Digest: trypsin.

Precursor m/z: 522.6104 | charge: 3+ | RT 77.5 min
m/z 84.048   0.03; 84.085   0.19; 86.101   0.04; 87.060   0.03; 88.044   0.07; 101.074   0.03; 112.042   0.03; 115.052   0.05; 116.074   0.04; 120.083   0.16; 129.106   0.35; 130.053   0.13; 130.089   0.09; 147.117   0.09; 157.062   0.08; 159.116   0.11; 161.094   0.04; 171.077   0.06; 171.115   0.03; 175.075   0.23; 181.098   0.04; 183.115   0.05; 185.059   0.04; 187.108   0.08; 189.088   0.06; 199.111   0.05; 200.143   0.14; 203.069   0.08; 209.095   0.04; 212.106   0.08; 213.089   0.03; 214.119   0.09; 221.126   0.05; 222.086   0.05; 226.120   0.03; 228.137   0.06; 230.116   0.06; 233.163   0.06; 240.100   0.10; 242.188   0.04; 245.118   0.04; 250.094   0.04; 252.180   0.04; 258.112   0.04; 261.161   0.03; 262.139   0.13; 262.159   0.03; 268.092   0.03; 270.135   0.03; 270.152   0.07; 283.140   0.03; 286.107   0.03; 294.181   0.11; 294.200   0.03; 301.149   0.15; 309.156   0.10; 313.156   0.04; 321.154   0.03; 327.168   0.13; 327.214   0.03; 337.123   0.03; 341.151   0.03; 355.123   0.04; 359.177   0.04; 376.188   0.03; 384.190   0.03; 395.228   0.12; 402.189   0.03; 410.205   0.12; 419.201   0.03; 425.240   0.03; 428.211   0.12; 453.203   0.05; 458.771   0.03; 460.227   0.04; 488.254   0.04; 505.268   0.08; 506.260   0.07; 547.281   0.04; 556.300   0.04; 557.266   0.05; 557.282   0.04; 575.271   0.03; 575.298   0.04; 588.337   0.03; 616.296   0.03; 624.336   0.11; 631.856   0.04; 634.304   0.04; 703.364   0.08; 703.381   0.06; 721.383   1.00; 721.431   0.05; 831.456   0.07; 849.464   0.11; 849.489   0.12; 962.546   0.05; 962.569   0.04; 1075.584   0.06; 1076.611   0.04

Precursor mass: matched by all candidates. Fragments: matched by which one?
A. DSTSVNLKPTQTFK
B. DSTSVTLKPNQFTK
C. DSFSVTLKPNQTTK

A, peptide DSTSVNLKPTQTFK.

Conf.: confident, 99%
Labelled peaks:
721.383	y6+
175.075	a2+
120.083	imm(F)
301.149	int(SVN)
327.168	int(PTQ)
849.489	y7+
428.211	int(PTQT)
395.228	y3+
294.181	y2+
624.336	y5+
309.156	int(PTQ-H2O)
130.089	y1-NH3+
203.069	b2+
505.268	y4-H2O+
831.456	y7-H2O+
506.260	y4-NH3+
703.381	y6-H2O+
631.856	y11++
185.059	b2-H2O+
1076.611	y9+
962.569	y8+
588.337	y10++
425.240	y7++
283.140	int(SVN-H2O)
286.107	b3-H2O+